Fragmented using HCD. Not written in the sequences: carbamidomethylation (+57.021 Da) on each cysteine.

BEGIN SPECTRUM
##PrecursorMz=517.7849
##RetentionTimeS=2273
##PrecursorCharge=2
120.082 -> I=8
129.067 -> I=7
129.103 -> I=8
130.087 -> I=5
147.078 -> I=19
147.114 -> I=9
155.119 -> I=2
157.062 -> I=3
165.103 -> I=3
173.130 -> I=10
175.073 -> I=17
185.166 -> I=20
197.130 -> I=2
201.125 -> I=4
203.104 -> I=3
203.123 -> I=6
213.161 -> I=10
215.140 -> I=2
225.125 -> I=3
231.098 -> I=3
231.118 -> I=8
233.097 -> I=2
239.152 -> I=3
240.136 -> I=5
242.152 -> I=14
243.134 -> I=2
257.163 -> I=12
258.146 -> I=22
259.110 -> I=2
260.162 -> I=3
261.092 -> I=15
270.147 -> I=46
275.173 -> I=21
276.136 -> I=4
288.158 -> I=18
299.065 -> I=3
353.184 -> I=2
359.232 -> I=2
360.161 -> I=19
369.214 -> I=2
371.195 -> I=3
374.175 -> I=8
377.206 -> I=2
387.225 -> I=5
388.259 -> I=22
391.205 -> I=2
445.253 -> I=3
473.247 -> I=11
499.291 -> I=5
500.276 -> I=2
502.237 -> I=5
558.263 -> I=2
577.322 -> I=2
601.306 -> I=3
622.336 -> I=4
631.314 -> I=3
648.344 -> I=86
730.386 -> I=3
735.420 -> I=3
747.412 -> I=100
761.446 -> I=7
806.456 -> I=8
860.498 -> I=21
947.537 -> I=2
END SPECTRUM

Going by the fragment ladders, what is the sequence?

The neutral mass calculated from the precursor m/z 517.7849 and charge 2+ is 1033.555 Da.

Reading the y ions from the C-terminus, with water plus a proton (19.018) as the start:
y1 147.114: +128.096 = K
y2 275.173: +128.059 = Q
y3 388.259: +113.086 = L/I
y5 648.344: +260.085 = a gap that fits E + M (order open)
y6 747.412: +99.068 = V
y7 860.498: +113.086 = L/I
y8 947.537: +87.039 = S
Subtract the last y ion from the whole peptide (MH+): 87.03 = S

b ladder as read from the N-terminus, with a proton (1.007) as the base:
b2 175.073: +174.066 = tentatively S + S
b3 288.158: +113.085 = L/I
b4 387.225: +99.067 = V

Partial sequence: SSLV<gap 260.085>LQK. I and L are not distinguished.

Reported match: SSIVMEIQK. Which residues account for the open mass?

- ME: calculated 260.083, observed 260.085
The peptide's calculated mass is 1033.548 Da.

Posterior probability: 99%
Peak identities:
- y1 +K, 147.114
- y2 +Q, 275.173
- y3 +I, 388.259
- y5 +ME, 648.344
- y6 +V, 747.412
- y7 +I, 860.498
- y8 +S, 947.537
- b2 +SS, 175.073
- b3 +I, 288.158
- b4 +V, 387.225
- y1-H2O, 129.103
- y1-NH3, 130.087
- y2-H2O, 257.163
- y2-NH3, 258.146
- y4-H2O, 499.291
- y4-NH3, 500.276
- y5-NH3, 631.314
- y6-NH3, 730.386
- b2-H2O, 157.062
- b3-H2O, 270.147
- b4-H2O, 369.214
- a2, 147.078
- a3, 260.162
- a4, 359.232
- internal SI-CO, 173.130
- internal IV-CO, 185.166
- internal SI, 201.125
- internal VM-CO, 203.123
- internal IV, 213.161
- internal EI-CO, 215.140
- internal EI-H2O, 225.125
- internal VM, 231.118
- internal ME-CO, 233.097
- internal IQ, 242.152
- internal EI, 243.134
- internal ME, 261.092
- internal EIQ-H2O, 353.184
- internal VME, 360.161
- internal EIQ, 371.195
- internal MEI, 374.175
- internal IVME, 473.247
- internal MEIQ, 502.237